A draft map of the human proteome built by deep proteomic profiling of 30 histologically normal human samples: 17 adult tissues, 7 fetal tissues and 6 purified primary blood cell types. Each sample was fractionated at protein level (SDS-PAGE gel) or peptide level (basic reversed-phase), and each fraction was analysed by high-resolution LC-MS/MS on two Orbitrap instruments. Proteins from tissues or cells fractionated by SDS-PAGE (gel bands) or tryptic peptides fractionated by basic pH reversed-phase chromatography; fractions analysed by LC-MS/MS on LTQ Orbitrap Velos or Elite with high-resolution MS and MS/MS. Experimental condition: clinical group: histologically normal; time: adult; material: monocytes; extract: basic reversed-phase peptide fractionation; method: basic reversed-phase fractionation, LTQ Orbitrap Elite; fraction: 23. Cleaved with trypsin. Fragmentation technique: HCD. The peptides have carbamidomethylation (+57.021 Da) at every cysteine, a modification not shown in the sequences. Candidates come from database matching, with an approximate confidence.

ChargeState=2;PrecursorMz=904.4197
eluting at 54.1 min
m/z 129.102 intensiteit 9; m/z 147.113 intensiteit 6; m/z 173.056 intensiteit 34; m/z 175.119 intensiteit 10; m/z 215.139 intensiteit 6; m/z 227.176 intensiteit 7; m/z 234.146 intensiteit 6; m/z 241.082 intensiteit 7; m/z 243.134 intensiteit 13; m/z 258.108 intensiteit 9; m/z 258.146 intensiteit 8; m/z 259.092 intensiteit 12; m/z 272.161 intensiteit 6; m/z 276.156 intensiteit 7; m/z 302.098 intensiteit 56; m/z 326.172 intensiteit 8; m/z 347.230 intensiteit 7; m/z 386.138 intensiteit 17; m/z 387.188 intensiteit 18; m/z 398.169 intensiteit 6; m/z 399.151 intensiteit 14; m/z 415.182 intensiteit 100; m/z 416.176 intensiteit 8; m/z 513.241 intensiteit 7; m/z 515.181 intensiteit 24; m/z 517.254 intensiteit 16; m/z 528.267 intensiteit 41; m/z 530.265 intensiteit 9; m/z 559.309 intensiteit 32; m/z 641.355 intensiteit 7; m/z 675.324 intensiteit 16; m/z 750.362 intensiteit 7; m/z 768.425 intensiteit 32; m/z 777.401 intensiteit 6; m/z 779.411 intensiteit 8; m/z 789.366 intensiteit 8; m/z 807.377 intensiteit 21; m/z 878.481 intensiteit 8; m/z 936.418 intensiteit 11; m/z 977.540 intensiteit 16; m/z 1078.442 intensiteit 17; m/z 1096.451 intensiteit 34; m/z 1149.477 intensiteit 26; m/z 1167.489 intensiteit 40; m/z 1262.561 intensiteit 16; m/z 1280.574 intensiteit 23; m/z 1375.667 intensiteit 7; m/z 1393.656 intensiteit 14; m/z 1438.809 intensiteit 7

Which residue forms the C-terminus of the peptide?
Residue: arginine (R).

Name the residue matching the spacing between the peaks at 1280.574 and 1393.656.
The spacing comes out at 113.082. That corresponds to leucine or isoleucine (L/I), residue mass 113.084.

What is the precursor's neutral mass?
Using (m/z − 1.00728) × 2, the mass is 1806.825 Da.

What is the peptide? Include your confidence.
- [Carbamyl]-EEILLACEGGTGTCVR - very high

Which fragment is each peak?
b1+ 173.056, y1+ 175.119, int EI-CO 215.139, int IL 227.176, int EI 243.134, b2+ 302.098, a3+ 387.188, b3+ 415.182, y4-H2O+ 517.254, b4+ 528.267, b5+ 641.355, y6-H2O+ 675.324, y7+ 750.362, y8-H2O+ 789.366, y8+ 807.377, y9+ 936.418, y10-H2O+ 1078.442, y10+ 1096.451, y11-H2O+ 1149.477, y11+ 1167.489, y12-H2O+ 1262.561, y12+ 1280.574, y13+ 1393.656

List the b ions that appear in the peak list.
b1, b2, b3, b4 and b5.